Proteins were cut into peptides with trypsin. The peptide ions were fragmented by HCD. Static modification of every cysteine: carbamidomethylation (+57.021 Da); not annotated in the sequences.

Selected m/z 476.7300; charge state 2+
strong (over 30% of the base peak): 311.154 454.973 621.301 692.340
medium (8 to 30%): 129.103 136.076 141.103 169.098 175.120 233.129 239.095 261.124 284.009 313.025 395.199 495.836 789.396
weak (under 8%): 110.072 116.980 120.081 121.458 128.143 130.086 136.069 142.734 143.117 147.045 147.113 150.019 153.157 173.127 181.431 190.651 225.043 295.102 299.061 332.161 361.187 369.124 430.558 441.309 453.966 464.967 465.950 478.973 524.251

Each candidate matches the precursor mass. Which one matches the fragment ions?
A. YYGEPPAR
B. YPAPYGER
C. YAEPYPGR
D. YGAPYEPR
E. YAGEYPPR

It's B: YPAPYGER.

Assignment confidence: 0.99
Peak annotations:
621.30	y5
692.34	y6
311.15	y5 2+
136.08	imm(Y)
233.13	a2
261.12	b2
395.20	y7 2+
169.10	int PA
789.40	y7
141.10	int PA-CO
175.12	y1
524.25	y4
332.16	b3
361.19	y3